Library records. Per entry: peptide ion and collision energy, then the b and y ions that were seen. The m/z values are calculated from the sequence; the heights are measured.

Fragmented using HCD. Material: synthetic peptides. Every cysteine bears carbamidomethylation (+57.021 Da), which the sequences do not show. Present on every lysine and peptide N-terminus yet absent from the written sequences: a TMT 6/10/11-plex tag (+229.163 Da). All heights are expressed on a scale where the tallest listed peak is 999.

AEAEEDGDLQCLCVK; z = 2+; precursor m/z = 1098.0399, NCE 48
301.207[659][b1] 376.276[460][y1] 430.250[999][b2]
475.344[130][y2] 501.287[410][b3] 630.330[470][b4]
635.375[120][y3] 748.459[50][y4] 759.372[140][b5]
874.399[250][b6] 931.421[60][b7] 1046.448[509][b8]
1159.532[60][b9]

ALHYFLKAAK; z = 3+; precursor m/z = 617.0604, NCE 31
276.179[116][b3^2+] 301.207[521][b1] 357.710[145][b4^2+]
376.276[753][y1] 414.291[724][b2] 438.308[391][y4^2+]
447.313[275][y2] 494.850[420][y5^2+] 518.350[507][y3]
551.350[449][b3] 568.384[622][y6^2+] 649.915[753][y7^2+]
666.416[825][b7^2+] 701.934[333][b8^2+] 714.414[304][b4]
718.445[999][y8^2+] 737.453[348][b9^2+] 861.482[188][b5]
974.566[203][b6]

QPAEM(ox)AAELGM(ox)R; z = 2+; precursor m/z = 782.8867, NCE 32
175.119[90][y1] 358.229[999][b1] 379.176[10][y3]
455.282[20][b2] 492.260[70][y4] 526.319[40][b3]
604.276[40][y11^2+] 655.361[90][b4] 692.340[20][y6]
763.377[30][y7] 802.397[20][b5] 873.434[20][b6]
944.471[20][b7] 1039.455[10][y9] 1073.513[80][b8]
1186.598[40][b9] 1207.545[150][y11] 1243.619[10][b10]

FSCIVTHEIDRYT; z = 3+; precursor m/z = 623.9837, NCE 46
120.066[20][y1] 283.129[40][y2] 377.239[310][b1]
439.230[240][y3] 464.271[420][b2] 467.225[60][y7^2+]
554.257[50][y4] 602.305[10][b8^2+] 624.301[999][b3]
667.341[150][y5] 737.385[300][b4] 796.384[200][y6]
836.454[100][b5] 933.442[80][y7] 937.501[40][b6]
1034.490[50][y8] 1133.559[10][y9]

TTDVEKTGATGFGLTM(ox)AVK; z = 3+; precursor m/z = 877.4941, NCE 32
331.218[250][b1] 376.276[999][y1] 475.344[333][y2]
546.381[416][y3] 547.292[749][b3] 566.834[250][b6^2+]
617.358[250][b7^2+] 645.869[166][b8^2+] 646.361[166][b4]
681.387[500][b9^2+] 693.417[166][y4] 731.911[416][b10^2+]
760.422[416][b11^2+] 775.404[166][b5] 794.464[250][y5]
833.956[583][b12^2+] 862.467[666][b13^2+] 919.009[583][b14^2+]
928.539[166][y14^2+] 964.570[166][y7] 969.533[333][b15^2+]
1042.595[83][y16^2+] 1078.569[166][b17^2+] 1128.103[166][b18^2+]
1168.660[83][y9]

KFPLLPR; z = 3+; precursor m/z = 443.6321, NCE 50
175.119[999][y1] 193.132[20][y3^2+] 272.172[699][y2]
294.218[989][b1^2+] 367.752[889][b2^2+] 385.256[150][y3]
416.278[110][b3^2+] 472.820[60][b4^2+] 498.340[130][y4]
529.362[20][b5^2+] 587.428[170][b1] 595.393[270][y5]
734.497[50][b2] 742.461[100][y6]

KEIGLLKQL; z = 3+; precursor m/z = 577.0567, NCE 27
260.160[111][y2] 294.218[99][b1^2+] 358.739[617][b2^2+]
415.281[999][b3^2+] 443.792[197][b4^2+] 500.334[580][b5^2+]
556.876[580][b6^2+] 617.418[382][y3] 730.502[222][y4]
735.505[284][b7^2+] 843.586[123][y5] 900.608[345][y6]
1013.692[160][y7]